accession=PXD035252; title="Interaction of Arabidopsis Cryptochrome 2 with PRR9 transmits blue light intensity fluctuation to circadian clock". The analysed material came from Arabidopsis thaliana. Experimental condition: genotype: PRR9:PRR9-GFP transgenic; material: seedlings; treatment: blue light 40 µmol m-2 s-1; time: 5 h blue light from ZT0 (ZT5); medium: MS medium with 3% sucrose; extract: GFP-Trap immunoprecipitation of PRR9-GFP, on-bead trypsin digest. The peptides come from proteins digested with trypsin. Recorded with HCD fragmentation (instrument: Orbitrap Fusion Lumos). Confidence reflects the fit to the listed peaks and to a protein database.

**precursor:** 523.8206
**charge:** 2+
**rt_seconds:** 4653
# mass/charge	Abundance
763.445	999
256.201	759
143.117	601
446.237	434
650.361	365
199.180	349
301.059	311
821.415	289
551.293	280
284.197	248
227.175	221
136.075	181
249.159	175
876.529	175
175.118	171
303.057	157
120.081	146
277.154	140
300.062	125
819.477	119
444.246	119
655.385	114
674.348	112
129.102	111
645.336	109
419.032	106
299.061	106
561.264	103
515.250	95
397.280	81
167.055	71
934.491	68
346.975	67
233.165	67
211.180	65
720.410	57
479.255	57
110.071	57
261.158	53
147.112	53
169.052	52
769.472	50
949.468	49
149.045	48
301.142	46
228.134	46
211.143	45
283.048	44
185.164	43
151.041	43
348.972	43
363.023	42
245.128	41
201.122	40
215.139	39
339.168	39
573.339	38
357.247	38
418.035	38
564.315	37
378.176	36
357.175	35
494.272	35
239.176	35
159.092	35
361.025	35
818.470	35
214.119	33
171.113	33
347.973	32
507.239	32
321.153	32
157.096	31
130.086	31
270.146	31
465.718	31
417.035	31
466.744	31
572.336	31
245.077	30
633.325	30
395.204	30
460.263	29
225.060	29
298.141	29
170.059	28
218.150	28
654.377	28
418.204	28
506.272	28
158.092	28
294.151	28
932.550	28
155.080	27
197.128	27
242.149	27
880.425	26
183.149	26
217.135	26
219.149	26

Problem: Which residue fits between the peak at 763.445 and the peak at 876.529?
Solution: The spacing comes out at 113.084. That corresponds to leucine or isoleucine (L/I), residue mass 113.084.

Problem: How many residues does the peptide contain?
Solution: A total of 9 residues.

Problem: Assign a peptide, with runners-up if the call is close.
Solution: (cam)-LILVGVGYR
Assignment confidence: 85%
Other contenders: none

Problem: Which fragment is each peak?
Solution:
VG-CO internal: 129.102
Y immonium: 136.075
a1: 143.117
VG internal: 157.096
y1-NH3: 158.092
b1: 171.113
y1: 175.118
IL-CO internal: 199.180
GVG internal: 214.119
IL internal: 227.175
a2: 256.201
b2: 284.197
y2-NH3: 321.153
y3-NH3: 378.176
y3: 395.204
b3: 397.280
y4: 494.272
y5: 551.293
y6: 650.361
y7: 763.445
y8: 876.529